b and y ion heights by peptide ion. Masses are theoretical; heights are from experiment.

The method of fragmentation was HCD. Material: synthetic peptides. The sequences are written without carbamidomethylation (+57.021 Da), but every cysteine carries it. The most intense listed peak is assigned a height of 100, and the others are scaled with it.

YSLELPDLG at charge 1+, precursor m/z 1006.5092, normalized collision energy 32
189.123 7 y2
251.103 13 b2
364.187 18 b3
401.203 100 y4
493.229 44 b4
514.287 19 y5
606.313 9 b5
818.393 7 b7

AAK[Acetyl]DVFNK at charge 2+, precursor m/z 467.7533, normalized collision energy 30
143.081 4 b2
147.113 98 y1
261.156 54 y2
313.187 6 b3
408.224 40 y3
428.214 57 b4
507.293 34 y4
527.282 52 b5
622.320 100 y5
674.351 25 b6
788.394 14 b7

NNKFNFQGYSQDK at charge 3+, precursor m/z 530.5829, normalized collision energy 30
147.113 11 y1
262.140 6 y2
309.653 3 b5^2
357.188 19 b3
383.188 4 b6^2
390.198 5 y3
477.230 35 y4
504.257 12 b4
618.299 17 b5
640.294 11 y5
697.315 100 y6
765.368 12 b6
825.374 10 y7
950.448 3 b8
972.442 4 y8

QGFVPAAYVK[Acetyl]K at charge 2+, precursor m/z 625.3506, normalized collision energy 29
147.113 4 y1
186.087 9 b2
317.218 25 y2
333.156 49 b3
409.742 25 y7^2
416.287 9 y3
432.224 8 b4
579.350 7 y4
650.387 10 y5
721.424 7 y6
818.477 100 y7
917.545 12 y8
1064.614 4 y9
1121.635 2 y10

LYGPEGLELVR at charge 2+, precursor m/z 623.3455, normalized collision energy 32
175.119 13 y1
274.187 7 y2
277.155 22 b2
334.176 9 b3
387.271 14 y3
456.761 72 y8^2
485.272 24 y9^2
516.314 23 y4
566.803 6 y10^2
629.398 10 y5
686.420 55 y6
815.462 24 y7
912.515 24 y8
969.536 100 y9
1132.600 9 y10

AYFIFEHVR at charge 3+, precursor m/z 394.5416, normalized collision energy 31
175.119 16 y1
206.127 3 y3^2
235.108 8 b2
274.187 7 y2
344.182 16 y5^2
400.724 12 y6^2
411.246 22 y3
474.259 3 y7^2
540.289 29 y4
687.357 100 y5
800.441 17 y6
947.510 3 y7

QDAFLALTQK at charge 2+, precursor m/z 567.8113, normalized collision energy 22
147.113 10 y1
244.093 32 b2
275.171 8 y2
315.130 25 b3
337.216 2 y6^2
376.219 36 y3
410.750 11 y7^2
446.269 3 y8^2
462.198 10 b4
489.303 41 y4
560.340 100 y5
575.282 4 b5
646.320 3 b6
673.424 57 y6
759.404 2 b7
820.493 21 y7
891.530 21 y8
1006.557 6 y9

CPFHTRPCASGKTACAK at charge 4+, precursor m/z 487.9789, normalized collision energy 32
147.113 26 y1
218.150 21 y2
258.091 7 b2
275.636 12 y5^2
378.181 43 y3
400.187 7 b6^2
405.159 22 b3
436.217 8 y12^3
449.218 84 y4
467.217 10 b12^3
469.899 18 y13^3
500.899 11 b13^3
515.586 62 y14^3
524.578 9 b14^3
527.244 6 y10^2
550.265 100 y5
564.247 7 b9^2
564.608 49 y15^3
575.771 18 y11^2
596.959 42 y16^3
607.763 8 b10^2
636.274 41 b11^2
653.821 7 y12^2
700.322 25 b12^2
704.345 35 y13^2
735.382 9 y7
772.875 27 y14^2
822.414 10 y8
846.409 10 y15^2

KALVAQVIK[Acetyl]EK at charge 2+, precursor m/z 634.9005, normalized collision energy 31
147.113 13 y1
200.139 19 b2
276.155 15 y2
313.223 26 b3
412.292 32 b4
446.261 53 y3
483.329 15 b5
497.326 1 b9^2
535.334 2 y9^2
559.345 35 y4
611.388 9 b6
658.413 25 y5
710.456 16 b7
786.472 27 y6
823.540 13 b8
857.509 100 y7
956.578 50 y8
993.646 7 b9
1069.662 43 y9
1122.688 6 b10
1140.699 36 y10

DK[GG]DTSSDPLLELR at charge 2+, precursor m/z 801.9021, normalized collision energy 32
175.119 8 y1
288.203 19 y2
358.172 15 b2
417.246 15 y3
473.199 17 b3
530.330 7 y4
574.247 5 b4
643.414 3 y5
740.466 100 y6
744.389 3 y12^2
748.311 3 b6
855.493 13 y7
863.338 5 b7
942.525 26 y8
1029.557 40 y9
1130.605 44 y10
1245.632 59 y11

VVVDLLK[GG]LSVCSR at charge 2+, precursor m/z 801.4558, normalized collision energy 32
175.119 8 y1
199.144 56 b2
262.151 7 y2
298.213 6 b3
413.239 23 b4
422.182 27 y3
441.276 12 b7^2
482.256 11 y7^2
521.250 22 y4
526.324 20 b5
538.798 11 y8^2
595.340 9 y9^2
608.282 78 y5
639.408 10 b6
652.853 5 y10^2
670.884 6 b11^2
702.387 10 y11^2
721.366 97 y6
881.545 6 b7
963.504 100 y7
994.630 3 b8
1076.588 74 y8
1189.672 25 y9
1304.699 48 y10
1403.767 29 y11

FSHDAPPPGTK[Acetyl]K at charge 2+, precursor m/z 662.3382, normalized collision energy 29
147.113 5 y1
317.218 4 y2
372.167 13 b3
487.194 28 b4
545.288 59 y10^2
558.231 46 b5
572.340 13 y5
588.804 12 y11^2
655.283 3 b6
669.393 29 y6
766.446 100 y7
837.483 30 y8
952.510 23 y9